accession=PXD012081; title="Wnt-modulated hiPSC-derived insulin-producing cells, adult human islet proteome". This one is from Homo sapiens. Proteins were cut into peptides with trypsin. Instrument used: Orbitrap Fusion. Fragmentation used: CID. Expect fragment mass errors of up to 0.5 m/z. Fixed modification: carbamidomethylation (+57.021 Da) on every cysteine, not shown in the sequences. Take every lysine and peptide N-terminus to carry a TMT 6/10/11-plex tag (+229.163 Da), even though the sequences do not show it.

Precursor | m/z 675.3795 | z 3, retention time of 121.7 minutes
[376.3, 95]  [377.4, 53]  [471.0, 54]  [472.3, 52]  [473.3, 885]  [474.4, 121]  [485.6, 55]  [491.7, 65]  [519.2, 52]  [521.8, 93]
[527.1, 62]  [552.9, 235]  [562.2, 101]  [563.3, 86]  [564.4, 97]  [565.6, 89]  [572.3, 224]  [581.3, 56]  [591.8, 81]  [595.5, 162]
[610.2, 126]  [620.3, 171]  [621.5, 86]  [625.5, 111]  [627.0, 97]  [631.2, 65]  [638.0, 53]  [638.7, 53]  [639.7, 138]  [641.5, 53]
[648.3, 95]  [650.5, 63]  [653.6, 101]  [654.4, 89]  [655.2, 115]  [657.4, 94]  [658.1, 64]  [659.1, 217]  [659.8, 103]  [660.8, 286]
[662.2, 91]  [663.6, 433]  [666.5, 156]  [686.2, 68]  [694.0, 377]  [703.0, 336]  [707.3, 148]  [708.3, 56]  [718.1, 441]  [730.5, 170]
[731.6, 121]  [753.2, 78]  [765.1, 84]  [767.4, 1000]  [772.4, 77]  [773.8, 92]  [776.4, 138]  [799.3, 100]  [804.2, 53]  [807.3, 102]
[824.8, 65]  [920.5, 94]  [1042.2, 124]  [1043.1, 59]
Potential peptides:
  IQSQIGGEFQSFPK (50%)
  LQSQIGGEFQSFPK (50%)
Leucine and isoleucine cannot be told apart here.
Neutral mass: 2023.117 Da
Interpreted peaks for the leading candidate: 376.3 y1; 473.3 y2; 620.3 y3; 707.3 y4; 491.7 y6^2; 471.0 b2; 686.2 b4; 799.3 b5; 521.8 b8^2; 595.5 b9^2; 703.0 b11^2; 776.4 b12^2; 824.8 b13^2; 694.0 b11-18^2; 767.4 b12-18^2; 474.4 y2 isotope; 621.5 y3 isotope; 708.3 y4 isotope